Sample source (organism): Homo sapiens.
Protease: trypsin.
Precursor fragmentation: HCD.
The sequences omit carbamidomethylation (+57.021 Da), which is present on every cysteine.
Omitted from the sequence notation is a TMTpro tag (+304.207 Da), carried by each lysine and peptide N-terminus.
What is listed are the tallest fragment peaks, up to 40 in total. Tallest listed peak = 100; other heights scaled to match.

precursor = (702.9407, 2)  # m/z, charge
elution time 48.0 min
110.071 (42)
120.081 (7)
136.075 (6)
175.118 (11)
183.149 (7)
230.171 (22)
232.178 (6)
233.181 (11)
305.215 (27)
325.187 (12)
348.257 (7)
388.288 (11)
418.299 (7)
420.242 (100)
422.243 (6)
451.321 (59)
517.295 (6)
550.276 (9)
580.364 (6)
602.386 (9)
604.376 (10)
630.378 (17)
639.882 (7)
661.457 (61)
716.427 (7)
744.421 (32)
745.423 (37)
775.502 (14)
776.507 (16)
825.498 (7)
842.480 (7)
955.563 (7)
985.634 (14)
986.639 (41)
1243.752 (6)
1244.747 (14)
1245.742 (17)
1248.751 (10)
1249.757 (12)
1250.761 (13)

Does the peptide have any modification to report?
None.

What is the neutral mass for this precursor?
The calculation (m/z − 1.00728) × 2 returns 1403.867 Da.

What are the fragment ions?
305.215 = whole tag; 325.187 = PLN internal; 420.242 = b1; 422.243 = PLNP internal; 451.321 = y1; 517.295 = b2; 602.386 = a3; 630.378 = b3; 661.457 = y3; 716.427 = a4; 744.421 = b4; 775.502 = y4; 985.634 = y6

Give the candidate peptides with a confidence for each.
DPLNPIK, probability 0.98

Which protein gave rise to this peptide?
Inorganic pyrophosphatase (PPA1, Q15181), residues 64 to 70.

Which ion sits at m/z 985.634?
The ion y6 accounts for m/z 985.634: the last 6 residues (PLNPIK), charge 1+.